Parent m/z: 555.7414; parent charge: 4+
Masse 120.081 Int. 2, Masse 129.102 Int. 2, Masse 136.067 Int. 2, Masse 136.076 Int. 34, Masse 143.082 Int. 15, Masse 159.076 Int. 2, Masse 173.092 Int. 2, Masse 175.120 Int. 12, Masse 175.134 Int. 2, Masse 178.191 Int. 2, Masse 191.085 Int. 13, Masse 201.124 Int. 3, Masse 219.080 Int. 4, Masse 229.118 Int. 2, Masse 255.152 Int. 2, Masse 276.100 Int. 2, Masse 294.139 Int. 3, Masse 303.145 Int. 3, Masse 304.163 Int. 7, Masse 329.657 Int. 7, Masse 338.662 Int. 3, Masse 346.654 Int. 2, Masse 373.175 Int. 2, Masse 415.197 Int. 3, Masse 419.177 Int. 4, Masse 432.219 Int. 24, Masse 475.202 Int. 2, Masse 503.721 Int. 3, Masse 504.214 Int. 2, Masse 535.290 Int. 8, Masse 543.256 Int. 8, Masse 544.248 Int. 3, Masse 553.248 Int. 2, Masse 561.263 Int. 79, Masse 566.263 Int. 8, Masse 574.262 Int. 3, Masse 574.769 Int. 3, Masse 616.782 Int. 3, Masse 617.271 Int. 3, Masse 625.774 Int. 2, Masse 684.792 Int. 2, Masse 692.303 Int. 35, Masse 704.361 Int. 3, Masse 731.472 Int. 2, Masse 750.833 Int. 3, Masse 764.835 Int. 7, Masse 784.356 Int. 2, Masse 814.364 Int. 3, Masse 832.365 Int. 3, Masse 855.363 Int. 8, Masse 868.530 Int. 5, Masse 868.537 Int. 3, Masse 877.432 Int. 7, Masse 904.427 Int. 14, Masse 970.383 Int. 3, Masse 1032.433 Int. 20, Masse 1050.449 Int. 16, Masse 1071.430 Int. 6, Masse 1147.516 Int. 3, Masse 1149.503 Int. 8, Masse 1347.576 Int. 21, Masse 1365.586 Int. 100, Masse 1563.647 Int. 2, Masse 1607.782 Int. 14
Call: AM(ox)GEVHHGNTVTDYMEQER, 80%; or SMGEVHHGNTVTDYMEQER, 10%
More than one sequence is compatible with the scan.
Fragment ions under the best match:
Masse 120.081 Int. 2 (n/a), Masse 129.102 Int. 2 (n/a), Masse 136.067 Int. 2 (n/a), Masse 136.076 Int. 34 (Y immonium), Masse 143.082 Int. 15 (n/a), Masse 159.076 Int. 2 (n/a), Masse 173.092 Int. 2 (n/a), Masse 175.120 Int. 12 (y(1)), Masse 175.134 Int. 2 (n/a), Masse 178.191 Int. 2 (n/a), Masse 191.085 Int. 13 (a(2)), Masse 201.124 Int. 3 (int TV), Masse 219.080 Int. 4 (b(2)), Masse 229.118 Int. 2 (int EV), Masse 255.152 Int. 2 (n/a), Masse 276.100 Int. 2 (b(3)), Masse 294.139 Int. 3 (n/a), Masse 303.145 Int. 3 (n/a), Masse 304.163 Int. 7 (y(2)), Masse 329.657 Int. 7 (n/a), Masse 338.662 Int. 3 (n/a), Masse 346.654 Int. 2 (y(5)++), Masse 373.175 Int. 2 (n/a), Masse 415.197 Int. 3 (y(3)-NH3), Masse 419.177 Int. 4 (y(6)-H2O++), Masse 432.219 Int. 24 (y(3)), Masse 475.202 Int. 2 (b(9)++), Masse 503.721 Int. 3 (n/a), Masse 504.214 Int. 2 (b(5)), Masse 535.290 Int. 8 (n/a), Masse 543.256 Int. 8 (y(4)-H2O), Masse 544.248 Int. 3 (n/a), Masse 553.248 Int. 2 (n/a), Masse 561.263 Int. 79 (y(4)), Masse 566.263 Int. 8 (b(11)-H2O++), Masse 574.262 Int. 3 (n/a), Masse 574.769 Int. 3 (n/a), Masse 616.782 Int. 3 (b(12)-H2O++), Masse 617.271 Int. 3 (b(12)-NH3++), Masse 625.774 Int. 2 (b(12)++), Masse 684.792 Int. 2 (y(11)-NH3++), Masse 692.303 Int. 35 (y(5)), Masse 704.361 Int. 3 (n/a), Masse 731.472 Int. 2 (n/a), Masse 750.833 Int. 3 (n/a), Masse 764.835 Int. 7 (b(14)++), Masse 784.356 Int. 2 (n/a), Masse 814.364 Int. 3 (n/a), Masse 832.365 Int. 3 (n/a), Masse 855.363 Int. 8 (y(6)), Masse 868.530 Int. 5 (n/a), Masse 868.537 Int. 3 (n/a), Masse 877.432 Int. 7 (n/a), Masse 904.427 Int. 14 (n/a), Masse 970.383 Int. 3 (y(7)), Masse 1032.433 Int. 20 (b(10)-H2O), Masse 1050.449 Int. 16 (b(10)), Masse 1071.430 Int. 6 (y(8)), Masse 1147.516 Int. 3 (n/a), Masse 1149.503 Int. 8 (b(11)), Masse 1347.576 Int. 21 (b(13)-H2O), Masse 1365.586 Int. 100 (b(13)), Masse 1563.647 Int. 2 (n/a), Masse 1607.782 Int. 14 (n/a)

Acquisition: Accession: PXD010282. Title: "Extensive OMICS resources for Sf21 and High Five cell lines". The study's record names Spodoptera frugiperda and Trichoplusia ni. Sample details: strain: High Five; material: cells; extract: tryptic peptides, high pH reversed-phase prefractionated; method: MaxQuant Andromeda peak list, HCD FTMS. The enzyme used for digestion was trypsin. Multiply charged fragments may be listed at their singly charged m/z, since the data were charge-deconvoluted.